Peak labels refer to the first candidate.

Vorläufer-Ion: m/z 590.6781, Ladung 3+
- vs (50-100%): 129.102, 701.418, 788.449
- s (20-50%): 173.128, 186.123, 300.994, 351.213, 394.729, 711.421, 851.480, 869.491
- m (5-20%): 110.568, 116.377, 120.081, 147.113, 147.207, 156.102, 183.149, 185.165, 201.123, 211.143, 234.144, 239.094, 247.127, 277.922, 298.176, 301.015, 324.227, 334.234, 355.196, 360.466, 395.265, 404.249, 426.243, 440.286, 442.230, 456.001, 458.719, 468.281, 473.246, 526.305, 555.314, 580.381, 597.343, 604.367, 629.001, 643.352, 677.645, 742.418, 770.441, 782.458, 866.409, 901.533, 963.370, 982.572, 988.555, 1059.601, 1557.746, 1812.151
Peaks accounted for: 701.418 = y6+, 788.449 = y7+, 129.102 = y1-H2O+, 351.213 = y6++, 869.491 = b9+, 394.729 = y7++, 851.480 = b9-H2O+, 186.123 = b2+, 173.128 = int. SI-CO, 711.421 = b7+, 580.381 = b6+, 395.265 = int. PIIA, 211.143 = int. PI, 901.533 = y8+, 234.144 = y2+, 147.113 = y1+, 1059.601 = y10+, 201.123 = int. SI, 555.314 = int. PK[+72.0211]GIS, 770.441 = y7-H2O+, 404.249 = y4+, 782.458 = b8+, 468.281 = int. PK[+72.0211]GI, 298.176 = int. PK[+72.0211], 442.230 = int. SPK[+72.0211]G, 597.343 = int. PIIAMA, 355.196 = int. PK[+72.0211]G, 426.243 = b9-H2O++, 183.149 = int. PI-CO, 526.305 = b11-H2O++, 604.367 = y5+, 982.572 = b10+, 324.227 = int. PII
Peptide call: GKPIIAMASISPK[+72.0211]GISK
Est. probability: 90%
Modified residues: lactylation on K13; Elemental formula: C79H140N20O23S; Calculated mass: 1769.0121 Da; Precursor mass error: +0.2 ppm; Explained intensity: 76%; Bonds covered: 11 of 16; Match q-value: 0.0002; Protein: 4-hydroxybutyrate coenzyme A transferase (LOC113202499, A0A6J1S001); Protein positions: 400-416

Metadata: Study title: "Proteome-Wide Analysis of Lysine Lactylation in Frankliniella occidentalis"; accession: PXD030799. Sample source (organism): Frankliniella sp. BIOUG14947-G11. Digestion of the proteins employed trypsin. The measurements used Q Exactive HF as the mass spectrometer and HCD for fragmentation.